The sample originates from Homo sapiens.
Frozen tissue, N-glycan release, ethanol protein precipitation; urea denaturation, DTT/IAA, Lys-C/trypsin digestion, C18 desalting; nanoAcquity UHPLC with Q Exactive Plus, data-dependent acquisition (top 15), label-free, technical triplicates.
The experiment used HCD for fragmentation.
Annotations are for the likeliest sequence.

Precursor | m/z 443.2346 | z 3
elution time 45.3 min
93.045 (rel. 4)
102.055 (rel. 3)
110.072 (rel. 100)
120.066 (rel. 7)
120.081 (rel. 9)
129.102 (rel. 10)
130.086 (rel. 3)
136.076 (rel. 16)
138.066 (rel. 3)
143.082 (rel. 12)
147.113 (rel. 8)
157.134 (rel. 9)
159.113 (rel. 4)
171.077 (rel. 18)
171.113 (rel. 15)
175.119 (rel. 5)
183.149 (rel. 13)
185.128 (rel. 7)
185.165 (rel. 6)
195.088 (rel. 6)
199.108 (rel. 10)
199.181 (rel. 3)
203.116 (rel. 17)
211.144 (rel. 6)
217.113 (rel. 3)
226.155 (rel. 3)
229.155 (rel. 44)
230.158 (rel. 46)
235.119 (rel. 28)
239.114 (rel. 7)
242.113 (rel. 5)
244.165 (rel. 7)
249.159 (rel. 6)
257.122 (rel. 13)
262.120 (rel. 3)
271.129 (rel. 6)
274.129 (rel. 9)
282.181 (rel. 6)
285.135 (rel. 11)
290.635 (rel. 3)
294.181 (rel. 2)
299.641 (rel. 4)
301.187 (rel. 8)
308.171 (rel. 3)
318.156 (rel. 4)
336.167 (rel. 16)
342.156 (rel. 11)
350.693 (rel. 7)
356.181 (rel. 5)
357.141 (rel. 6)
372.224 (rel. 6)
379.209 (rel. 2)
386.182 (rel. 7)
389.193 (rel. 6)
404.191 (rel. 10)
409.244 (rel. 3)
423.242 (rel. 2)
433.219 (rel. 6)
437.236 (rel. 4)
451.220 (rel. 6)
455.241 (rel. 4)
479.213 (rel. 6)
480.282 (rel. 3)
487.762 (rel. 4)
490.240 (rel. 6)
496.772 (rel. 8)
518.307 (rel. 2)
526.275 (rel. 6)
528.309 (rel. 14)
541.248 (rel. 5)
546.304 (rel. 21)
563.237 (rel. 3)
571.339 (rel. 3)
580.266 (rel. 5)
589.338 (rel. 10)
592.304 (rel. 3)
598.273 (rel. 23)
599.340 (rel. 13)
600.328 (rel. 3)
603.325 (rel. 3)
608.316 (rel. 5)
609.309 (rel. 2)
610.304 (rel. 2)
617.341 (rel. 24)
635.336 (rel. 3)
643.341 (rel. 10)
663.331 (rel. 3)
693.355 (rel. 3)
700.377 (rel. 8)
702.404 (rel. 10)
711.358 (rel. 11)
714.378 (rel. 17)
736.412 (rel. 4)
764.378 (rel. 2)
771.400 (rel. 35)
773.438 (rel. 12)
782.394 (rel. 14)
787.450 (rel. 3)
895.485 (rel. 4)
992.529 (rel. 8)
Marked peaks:
* 120.066 = y1+ +T
* 257.122 = y2+ +H
* 404.191 = y3+ +F
* 541.248 = y4+ +H
* 271.129 = y4++
* 598.273 = y5+ +G
* 299.641 = y5++
* 711.358 = y6+ +L
* 356.181 = y6++
* 782.394 = y7+ +A
* 895.485 = y8+ +L
* 992.529 = y9+ +P
* 496.772 = y9++
* 235.119 = b2+ +HP
* 336.167 = b3+ +T
* 433.219 = b4+ +P
* 217.113 = b4++
* 546.304 = b5+ +L
* 617.341 = b6+ +A
* 787.450 = b8+ +LG
* 102.055 = y1-H2O+
* 239.114 = y2-H2O+
* 386.182 = y3-H2O+
* 262.120 = y4-H2O++
* 580.266 = y5-H2O+
* 290.635 = y5-H2O++
* 693.355 = y6-H2O+
* 764.378 = y7-H2O+
* 487.762 = y9-H2O++
* 318.156 = b3-H2O+
* 308.171 = a3+
* 518.307 = a5+
* 437.236 = p-H2O+++
* 157.134 = internal LA-CO
* 171.113 = internal LG
* 183.149 = internal PL-CO
* 185.128 = internal LA
* 195.088 = internal GH
* 199.108 = internal PT
* 211.144 = internal PL
* 282.181 = internal PLA
* 285.135 = internal HF
* 342.156 = internal GHF
* 379.209 = internal ALGH
* 409.244 = internal PTPL
* 455.241 = internal LGHF
* 479.213 = internal GHFH
* 480.282 = internal PTPLA
* 110.072 = immonium H
* 120.081 = immonium F
Interpretation: HPTPLALGHFHT (99%)
Chemical formula: C62H90N18O15; Monoisotopic mass: 1326.6833 Da; Precursor error: -1.0 ppm; Matched intensity: 52%; Cleavages seen: 10 of 11; Source protein: Basement membrane-specific heparan sulfate proteoglycan core protein (HSPG2, P98160); Location: 3748-3759; Stretches of unproven order: H1-P2